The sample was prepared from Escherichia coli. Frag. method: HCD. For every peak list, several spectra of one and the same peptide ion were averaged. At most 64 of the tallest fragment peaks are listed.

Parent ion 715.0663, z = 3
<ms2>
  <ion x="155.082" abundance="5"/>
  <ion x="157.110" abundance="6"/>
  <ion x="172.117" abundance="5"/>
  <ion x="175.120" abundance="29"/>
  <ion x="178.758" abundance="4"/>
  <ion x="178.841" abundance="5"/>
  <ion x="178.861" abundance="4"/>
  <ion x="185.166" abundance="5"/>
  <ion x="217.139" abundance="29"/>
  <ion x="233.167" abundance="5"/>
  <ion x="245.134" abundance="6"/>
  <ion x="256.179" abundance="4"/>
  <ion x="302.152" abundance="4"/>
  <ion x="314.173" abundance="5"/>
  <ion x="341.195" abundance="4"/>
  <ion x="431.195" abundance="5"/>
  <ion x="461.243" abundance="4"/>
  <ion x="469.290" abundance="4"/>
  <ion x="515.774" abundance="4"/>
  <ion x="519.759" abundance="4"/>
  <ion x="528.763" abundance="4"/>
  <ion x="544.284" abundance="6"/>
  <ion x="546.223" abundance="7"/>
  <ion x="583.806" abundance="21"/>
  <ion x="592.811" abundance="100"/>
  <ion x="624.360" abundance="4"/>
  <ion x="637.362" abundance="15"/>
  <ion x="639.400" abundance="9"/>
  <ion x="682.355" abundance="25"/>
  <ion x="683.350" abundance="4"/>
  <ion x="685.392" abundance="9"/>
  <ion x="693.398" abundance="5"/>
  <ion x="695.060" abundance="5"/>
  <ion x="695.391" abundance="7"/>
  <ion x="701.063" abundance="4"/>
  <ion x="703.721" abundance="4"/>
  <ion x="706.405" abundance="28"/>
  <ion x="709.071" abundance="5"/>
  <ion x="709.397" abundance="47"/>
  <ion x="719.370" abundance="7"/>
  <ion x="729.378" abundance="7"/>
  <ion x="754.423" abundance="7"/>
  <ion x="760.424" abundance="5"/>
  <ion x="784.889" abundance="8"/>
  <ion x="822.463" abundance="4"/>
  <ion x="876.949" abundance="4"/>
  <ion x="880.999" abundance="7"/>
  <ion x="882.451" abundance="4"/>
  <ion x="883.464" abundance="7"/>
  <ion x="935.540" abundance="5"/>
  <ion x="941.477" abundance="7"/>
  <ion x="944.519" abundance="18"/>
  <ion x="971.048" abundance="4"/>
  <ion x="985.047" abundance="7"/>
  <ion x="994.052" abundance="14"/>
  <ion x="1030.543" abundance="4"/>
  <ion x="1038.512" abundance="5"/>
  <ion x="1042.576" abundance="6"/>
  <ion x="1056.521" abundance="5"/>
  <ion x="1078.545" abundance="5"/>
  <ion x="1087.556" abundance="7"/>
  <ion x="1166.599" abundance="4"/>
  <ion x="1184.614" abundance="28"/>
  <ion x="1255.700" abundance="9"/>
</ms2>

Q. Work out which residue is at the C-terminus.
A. The residue is arginine (R).

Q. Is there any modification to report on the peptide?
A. No.

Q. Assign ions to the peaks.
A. {"y1-18": 157.11, "y1": 175.12, "b2": 256.18, "y5": 624.36, "precursor-18^3": 709.07, "precursor-17^3": 709.40, "b14^2": 760.42, "b8": 822.46, "b16^2": 881.00, "y7": 882.45, "b9": 935.54, "y17^2": 944.52, "b18^2": 985.05, "y18^2": 994.05, "y9-17": 1078.55}

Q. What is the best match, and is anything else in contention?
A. RVPLGNANLIGREELQHAR (confidence 0.99)

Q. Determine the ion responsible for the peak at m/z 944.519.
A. The ion at m/z 944.519 is y17^2, corresponding to the last 17 residues (PLGNANLIGREELQHAR), charge 2+.

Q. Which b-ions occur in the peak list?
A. b2, b8, b9, b14, b16 and b18.

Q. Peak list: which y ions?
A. y1, y5, y7, y17 and y18.

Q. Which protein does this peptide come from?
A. Multidrug export protein EmrA (emrA, P27303), residues 146 to 164.